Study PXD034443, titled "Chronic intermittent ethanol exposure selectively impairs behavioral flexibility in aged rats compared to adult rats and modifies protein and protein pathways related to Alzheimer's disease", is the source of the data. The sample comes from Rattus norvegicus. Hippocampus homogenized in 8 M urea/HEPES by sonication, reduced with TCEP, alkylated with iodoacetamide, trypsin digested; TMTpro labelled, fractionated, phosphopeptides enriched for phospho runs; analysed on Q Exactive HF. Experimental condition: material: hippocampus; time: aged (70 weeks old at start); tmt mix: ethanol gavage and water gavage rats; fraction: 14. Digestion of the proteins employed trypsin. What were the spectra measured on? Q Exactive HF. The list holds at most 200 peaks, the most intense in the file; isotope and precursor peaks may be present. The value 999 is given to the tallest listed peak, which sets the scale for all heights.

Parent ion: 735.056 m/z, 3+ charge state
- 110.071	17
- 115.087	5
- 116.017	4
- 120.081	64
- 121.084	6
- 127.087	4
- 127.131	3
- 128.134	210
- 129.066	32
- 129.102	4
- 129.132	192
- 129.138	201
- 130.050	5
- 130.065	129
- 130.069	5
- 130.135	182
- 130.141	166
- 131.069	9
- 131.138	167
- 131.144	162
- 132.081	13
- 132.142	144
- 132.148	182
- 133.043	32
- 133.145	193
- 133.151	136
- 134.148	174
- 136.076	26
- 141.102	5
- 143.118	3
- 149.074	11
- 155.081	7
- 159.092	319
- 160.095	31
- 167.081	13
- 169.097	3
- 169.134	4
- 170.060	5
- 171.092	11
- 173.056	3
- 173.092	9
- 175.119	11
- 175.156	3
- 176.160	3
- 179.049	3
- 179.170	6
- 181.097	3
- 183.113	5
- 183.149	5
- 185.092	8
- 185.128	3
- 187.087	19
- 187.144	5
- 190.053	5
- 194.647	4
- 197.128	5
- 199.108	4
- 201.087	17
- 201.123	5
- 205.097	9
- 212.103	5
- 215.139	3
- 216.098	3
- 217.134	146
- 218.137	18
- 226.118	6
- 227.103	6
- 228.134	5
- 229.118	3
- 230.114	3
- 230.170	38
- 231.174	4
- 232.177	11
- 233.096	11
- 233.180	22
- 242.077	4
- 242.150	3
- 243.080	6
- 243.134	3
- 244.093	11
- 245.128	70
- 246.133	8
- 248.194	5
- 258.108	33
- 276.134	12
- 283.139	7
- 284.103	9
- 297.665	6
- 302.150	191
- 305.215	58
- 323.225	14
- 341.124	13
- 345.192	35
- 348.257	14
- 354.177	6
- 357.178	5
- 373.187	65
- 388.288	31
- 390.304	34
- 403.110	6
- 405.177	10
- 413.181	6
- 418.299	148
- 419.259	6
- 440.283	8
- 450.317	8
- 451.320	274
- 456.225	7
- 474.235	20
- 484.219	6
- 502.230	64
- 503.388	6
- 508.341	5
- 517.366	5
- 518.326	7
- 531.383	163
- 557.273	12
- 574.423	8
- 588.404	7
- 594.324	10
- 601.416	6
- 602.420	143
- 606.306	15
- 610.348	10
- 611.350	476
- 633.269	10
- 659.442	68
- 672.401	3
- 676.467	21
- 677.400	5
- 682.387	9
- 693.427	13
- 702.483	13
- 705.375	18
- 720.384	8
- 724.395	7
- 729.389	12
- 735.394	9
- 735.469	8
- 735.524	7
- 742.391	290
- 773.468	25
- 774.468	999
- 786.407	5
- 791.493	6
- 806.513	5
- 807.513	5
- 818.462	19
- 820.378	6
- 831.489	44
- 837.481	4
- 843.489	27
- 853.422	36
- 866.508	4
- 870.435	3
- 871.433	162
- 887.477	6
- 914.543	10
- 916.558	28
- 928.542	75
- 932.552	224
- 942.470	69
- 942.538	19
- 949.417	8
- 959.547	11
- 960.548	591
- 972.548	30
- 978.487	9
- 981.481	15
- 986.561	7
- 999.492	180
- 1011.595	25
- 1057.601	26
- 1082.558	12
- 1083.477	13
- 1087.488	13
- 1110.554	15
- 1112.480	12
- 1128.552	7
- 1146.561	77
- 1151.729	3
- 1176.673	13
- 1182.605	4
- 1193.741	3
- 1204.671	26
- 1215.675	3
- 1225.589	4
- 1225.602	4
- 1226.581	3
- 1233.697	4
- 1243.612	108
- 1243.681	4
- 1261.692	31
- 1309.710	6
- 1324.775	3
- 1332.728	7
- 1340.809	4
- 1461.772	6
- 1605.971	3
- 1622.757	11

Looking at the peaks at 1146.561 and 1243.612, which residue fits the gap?
Difference 97.051, in line with proline (P) (residue mass 97.053).

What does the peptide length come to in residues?
Number of residues: 14.

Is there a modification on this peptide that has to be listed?
Yes - a TMTpro tag on the N-terminus, carbamidomethylation on C13 and a TMTpro tag on K14.

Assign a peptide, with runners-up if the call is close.
[TMTpro]-LLAGDWPFGAEMC[Carbamidomethyl]K[TMTpro] (almost certain, 99%)

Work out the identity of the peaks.
451.320 = y1, 611.350 = y2, 742.391 = y3, 871.433 = y4, 942.470 = y5, 999.492 = y6, 1146.561 = y7, 1243.612 = y8, 418.299 = b1, 531.383 = b2, 602.420 = b3, 659.442 = b4, 774.468 = b5, 960.548 = b6, 1057.601 = b7, 1204.671 = b8, 1261.692 = b9, 1332.728 = b10, 1461.772 = b11, 594.324 = y2-17, 297.665 = y2-17^2+, 853.422 = y4-18, 981.481 = y6-18, 1128.552 = y7-18, 1225.602 = y8-18, 942.538 = b6-18, 1243.681 = b9-18, 390.304 = a1, 503.388 = a2, 574.423 = a3, 932.552 = a6, 1176.673 = a8, 1233.697 = a9, 129.066 = int. AG, 173.056 = int. GD, 173.092 = int. AE-28, 185.128 = int. LA, 201.087 = int. AE, 205.097 = int. FG, 217.134 = int. PF-28, 242.150 = int. LAG, 244.093 = int. AGD, 245.128 = int. PF, 258.108 = int. GAE, 276.134 = int. FGA, 302.150 = int. PFG, 357.178 = int. LAGD, 373.187 = int. PFGA, 405.177 = int. FGAE, 502.230 = int. PFGAE, 633.269 = int. PFGAEM, 120.081 = F immonium, 133.043 = C(cam) immonium, 159.092 = W immonium, 305.215 = cleaved tag, 127.131 = reporter ion, 128.134 = reporter ion, 129.132 = reporter ion, 129.138 = reporter ion, 130.135 = reporter ion, 130.141 = reporter ion, 131.138 = reporter ion, 131.144 = reporter ion, 132.142 = reporter ion, 132.148 = reporter ion, 133.145 = reporter ion, 133.151 = reporter ion, 134.148 = reporter ion, 121.084 = F immonium iso1, 160.095 = W immonium iso1, 218.137 = int. PF-28 iso1, 246.133 = int. PF iso1

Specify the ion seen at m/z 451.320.
m/z 451.320 is due to y1, that is, the last residue (K), charge 1+.